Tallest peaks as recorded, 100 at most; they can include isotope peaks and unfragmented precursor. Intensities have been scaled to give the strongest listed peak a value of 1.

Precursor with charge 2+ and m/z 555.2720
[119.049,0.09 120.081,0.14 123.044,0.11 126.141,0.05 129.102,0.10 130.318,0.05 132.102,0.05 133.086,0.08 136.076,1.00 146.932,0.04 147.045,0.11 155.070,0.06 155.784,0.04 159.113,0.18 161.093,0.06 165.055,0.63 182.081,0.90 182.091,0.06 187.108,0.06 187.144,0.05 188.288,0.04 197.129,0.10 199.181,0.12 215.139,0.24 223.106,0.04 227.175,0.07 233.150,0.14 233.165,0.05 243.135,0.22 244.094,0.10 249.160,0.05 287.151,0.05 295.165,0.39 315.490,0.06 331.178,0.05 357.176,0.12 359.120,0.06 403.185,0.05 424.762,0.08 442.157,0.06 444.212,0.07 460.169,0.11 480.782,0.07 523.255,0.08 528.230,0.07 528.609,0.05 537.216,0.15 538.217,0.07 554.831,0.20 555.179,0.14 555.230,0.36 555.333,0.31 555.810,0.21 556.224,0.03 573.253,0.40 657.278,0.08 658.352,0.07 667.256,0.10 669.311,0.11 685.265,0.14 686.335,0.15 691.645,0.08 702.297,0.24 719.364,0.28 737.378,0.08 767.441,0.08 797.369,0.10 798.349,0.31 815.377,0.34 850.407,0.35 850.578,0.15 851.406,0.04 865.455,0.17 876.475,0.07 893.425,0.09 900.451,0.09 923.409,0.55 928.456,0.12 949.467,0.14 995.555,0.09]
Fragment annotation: y1 +Y 182.081 | y2 +L 295.165 | b2 +IT 215.139 | b4 +DN 444.212 | b5 +E 573.253 | b6 +L 686.335 | b7 +E 815.377 | b8 +L 928.456 | b2-H2O 197.129 | b6-NH3 669.311 | b7-H2O 797.369 | b7-NH3 798.349 | a2 187.144 | internal NEL 357.176 | internal DNE 359.120 | internal TDNE 460.169 | immonium Y 136.076
Proposed sequence: ITDNELELY
Assignment confidence: 99%
Elemental formula: C49H76N10O19; Theoretical neutral mass: 1108.5288 Da; Error: +0.6 ppm; Backbone bonds with an ion: 6 of 8; Protein match: Solute carrier family 12 member 2 (SLC12A2, P55011); Residues: 1134-1142; Protein's organism: Homo sapiens; Precursor neutral mass: 1108.529 Da

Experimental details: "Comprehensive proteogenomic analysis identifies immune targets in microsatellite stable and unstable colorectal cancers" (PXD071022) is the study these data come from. Source organism: Homo sapiens. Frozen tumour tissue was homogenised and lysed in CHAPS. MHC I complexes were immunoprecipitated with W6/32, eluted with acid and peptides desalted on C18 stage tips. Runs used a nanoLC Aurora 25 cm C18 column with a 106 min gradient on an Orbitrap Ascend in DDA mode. The sample: material: primary tumor tissue (large intestine); clinical group: mucinous adenocarcinoma; extract: HLA class I peptides (W6/32 immunoprecipitation). No protease was added before measurement. Acquisition instrument: Orbitrap Ascend.